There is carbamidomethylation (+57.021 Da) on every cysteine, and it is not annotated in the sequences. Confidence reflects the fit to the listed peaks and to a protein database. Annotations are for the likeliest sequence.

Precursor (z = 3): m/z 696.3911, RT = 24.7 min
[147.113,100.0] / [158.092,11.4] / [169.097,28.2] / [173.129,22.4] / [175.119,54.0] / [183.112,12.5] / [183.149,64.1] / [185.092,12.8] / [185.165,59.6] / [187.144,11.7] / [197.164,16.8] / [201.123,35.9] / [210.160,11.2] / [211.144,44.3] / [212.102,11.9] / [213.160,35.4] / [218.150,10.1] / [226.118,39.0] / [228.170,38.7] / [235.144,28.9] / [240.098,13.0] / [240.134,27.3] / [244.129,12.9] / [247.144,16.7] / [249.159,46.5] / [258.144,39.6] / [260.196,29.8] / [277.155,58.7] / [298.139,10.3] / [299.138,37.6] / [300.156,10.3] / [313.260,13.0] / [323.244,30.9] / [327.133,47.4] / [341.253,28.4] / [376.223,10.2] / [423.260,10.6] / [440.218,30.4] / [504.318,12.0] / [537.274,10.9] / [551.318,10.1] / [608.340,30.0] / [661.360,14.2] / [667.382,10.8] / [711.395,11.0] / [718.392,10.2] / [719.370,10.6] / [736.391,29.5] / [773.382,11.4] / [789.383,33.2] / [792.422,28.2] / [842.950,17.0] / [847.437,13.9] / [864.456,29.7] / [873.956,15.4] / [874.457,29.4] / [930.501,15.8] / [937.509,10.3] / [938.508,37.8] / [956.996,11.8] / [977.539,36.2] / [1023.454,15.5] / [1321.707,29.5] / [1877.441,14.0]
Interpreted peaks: y1 +K at 147.11; y2 +I at 260.20; y3 +Y at 423.26; y4 +Q at 551.32; y5 +G at 608.34; y6 +Q at 736.39; y7 +Q at 864.46; y8 +L at 977.54; y11 +TDK at 1321.71; y11^2+ at 661.36; y13^2+ +YV at 792.42; y14^2+ +Y at 873.96; y15^2+ +I at 930.50; b2 +KV at 228.17; b3 +I at 341.25; b4 +Y at 504.32; b5 +Y at 667.38; y6-17 at 719.37; y7-17 at 847.44; b2-18 at 210.16; b2-17 at 211.14; b3-18 at 323.24; a3 at 313.26; internal VIY at 376.22; internal IYY at 440.22; y14^2+ isotope at 874.46
Proposed sequence: KVIYYVTDKLQQGQYIK
Est. probability: 0.98
Other possibilities: -
Molecular formula: C98H155N23O27
Calculated mass: 2086.1463 Da
Error: +2.5 ppm
Share of listed intensity explained: 41%
Bonds covered: 13 of 16
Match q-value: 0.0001
Measured neutral mass: 2086.151 Da

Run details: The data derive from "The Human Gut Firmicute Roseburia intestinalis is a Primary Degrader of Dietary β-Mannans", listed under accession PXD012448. Source species: Roseburia intestinalis L1-82. Conditions of this sample: strain: L1-82; genome: PRJNA30005; medium: YCFA with 0.5% glucose; time: mid-exponential phase. Enzyme: trypsin. The peptide ions were fragmented by HCD; the mass spectrometer was Q Exactive.